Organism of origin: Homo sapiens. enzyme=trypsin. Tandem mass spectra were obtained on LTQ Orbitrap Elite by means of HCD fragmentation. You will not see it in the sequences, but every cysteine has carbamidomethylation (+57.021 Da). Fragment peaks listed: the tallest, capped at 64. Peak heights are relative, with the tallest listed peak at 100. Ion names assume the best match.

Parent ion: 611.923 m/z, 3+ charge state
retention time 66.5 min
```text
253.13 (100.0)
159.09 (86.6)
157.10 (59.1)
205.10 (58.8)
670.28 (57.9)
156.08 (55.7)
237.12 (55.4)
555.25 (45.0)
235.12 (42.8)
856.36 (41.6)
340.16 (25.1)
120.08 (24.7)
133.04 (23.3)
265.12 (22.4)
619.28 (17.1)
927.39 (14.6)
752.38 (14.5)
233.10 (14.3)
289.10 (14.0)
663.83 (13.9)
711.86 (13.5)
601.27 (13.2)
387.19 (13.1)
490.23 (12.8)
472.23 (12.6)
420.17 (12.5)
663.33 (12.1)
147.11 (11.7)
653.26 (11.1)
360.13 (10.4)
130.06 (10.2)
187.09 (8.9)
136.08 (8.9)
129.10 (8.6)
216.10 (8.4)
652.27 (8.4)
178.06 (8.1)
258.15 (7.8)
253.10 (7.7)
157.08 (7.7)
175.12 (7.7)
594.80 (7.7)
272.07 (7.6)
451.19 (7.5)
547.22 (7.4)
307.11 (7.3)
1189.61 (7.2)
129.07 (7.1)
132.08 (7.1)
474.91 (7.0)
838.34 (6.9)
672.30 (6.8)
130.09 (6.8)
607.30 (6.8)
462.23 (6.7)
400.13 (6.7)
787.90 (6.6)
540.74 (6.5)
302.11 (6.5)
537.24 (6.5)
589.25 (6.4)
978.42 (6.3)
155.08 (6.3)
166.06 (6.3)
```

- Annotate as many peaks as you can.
  156.08: y1 +H, 253.13: y2 +P, 340.16: y3 +S, 555.25: y5 +SQ, 670.28: y6 +D, 856.36: y7 +W, 927.39: y8 +A, 233.10: b2 +TM, 490.23: b5 +SGL, 619.28: b6 +E, 235.12: y2-H2O, 451.19: y4-NH3, 537.24: y5-H2O, 652.27: y6-H2O, 653.26: y6-NH3, 838.34: y7-H2O, 420.17: y7-NH3(2+), 472.23: b5-H2O, 601.27: b6-H2O, 205.10: a2, 216.10: SQ internal, 258.15: SGL internal, 289.10: CQ internal, 302.11: WD internal, 360.13: CQA internal, 387.19: SGLE internal, 133.04: imm C(cam), 159.09: imm W

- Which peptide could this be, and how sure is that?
  TMSGLECQAWDSQSPH
Estimated confidence: confident, 99%
Other contenders: none

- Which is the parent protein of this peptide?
  Plasminogen (PLG, P00747), residues 200 to 215.